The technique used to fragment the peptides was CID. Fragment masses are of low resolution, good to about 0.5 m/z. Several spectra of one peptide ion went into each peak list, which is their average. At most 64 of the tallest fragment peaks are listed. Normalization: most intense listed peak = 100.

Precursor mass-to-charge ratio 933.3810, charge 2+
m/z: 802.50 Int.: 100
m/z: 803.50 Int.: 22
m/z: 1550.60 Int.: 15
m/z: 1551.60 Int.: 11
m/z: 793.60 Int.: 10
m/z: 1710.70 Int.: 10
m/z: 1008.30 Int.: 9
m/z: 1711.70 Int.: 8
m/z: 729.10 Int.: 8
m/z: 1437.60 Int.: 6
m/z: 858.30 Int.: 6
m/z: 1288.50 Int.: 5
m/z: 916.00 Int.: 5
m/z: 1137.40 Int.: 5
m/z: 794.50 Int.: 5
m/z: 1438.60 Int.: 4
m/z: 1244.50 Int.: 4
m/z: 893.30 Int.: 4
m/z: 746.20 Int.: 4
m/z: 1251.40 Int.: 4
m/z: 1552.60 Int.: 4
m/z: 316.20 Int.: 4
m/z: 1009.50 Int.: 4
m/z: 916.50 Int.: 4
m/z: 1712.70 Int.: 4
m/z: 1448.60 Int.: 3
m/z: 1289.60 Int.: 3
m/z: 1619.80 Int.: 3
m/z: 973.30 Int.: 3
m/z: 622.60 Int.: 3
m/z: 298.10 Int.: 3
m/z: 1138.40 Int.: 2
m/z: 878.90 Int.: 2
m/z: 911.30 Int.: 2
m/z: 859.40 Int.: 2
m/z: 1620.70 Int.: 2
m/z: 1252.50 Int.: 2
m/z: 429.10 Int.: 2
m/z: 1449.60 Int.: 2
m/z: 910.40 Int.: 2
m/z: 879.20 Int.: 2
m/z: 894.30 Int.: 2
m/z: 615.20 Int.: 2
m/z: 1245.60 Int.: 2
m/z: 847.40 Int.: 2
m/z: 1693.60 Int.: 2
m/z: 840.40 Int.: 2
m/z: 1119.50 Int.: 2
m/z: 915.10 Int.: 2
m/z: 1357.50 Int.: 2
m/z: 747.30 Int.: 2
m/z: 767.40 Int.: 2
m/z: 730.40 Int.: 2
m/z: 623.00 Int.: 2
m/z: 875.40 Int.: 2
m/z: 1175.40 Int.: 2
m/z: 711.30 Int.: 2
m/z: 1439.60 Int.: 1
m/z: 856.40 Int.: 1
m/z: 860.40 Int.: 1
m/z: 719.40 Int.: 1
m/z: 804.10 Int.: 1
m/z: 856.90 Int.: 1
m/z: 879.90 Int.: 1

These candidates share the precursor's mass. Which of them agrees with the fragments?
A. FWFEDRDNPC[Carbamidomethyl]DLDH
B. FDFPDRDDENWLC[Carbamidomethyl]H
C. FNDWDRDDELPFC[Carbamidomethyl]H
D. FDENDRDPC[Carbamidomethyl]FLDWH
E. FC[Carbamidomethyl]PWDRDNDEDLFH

Best fit: B

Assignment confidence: almost certain
Peaks accounted for: 298.10 [y2-H2O+]; 316.20 [y2+]; 429.10 [y3+]; 615.20 [y4+]; 711.30 [y5-H2O+]; 793.60 [y12-H2O++]; 802.50 [y12++]; 858.30 [y6+]; 859.40 [y6+ iso1]; 893.30 [b7+]; 894.30 [b7+ iso1]; 973.30 [y7+]; 1008.30 [b8+]; 1137.40 [b9+]; 1138.40 [b9+ iso1]; 1244.50 [y9+]; 1245.60 [y9+ iso1]; 1251.40 [b10+]; 1252.50 [b10+ iso1]; 1437.60 [b11+]; 1550.60 [b12+]; 1551.60 [b12+ iso1]; 1693.60 [b13-NH3+]; 1710.70 [b13+]; 1711.70 [b13+ iso1]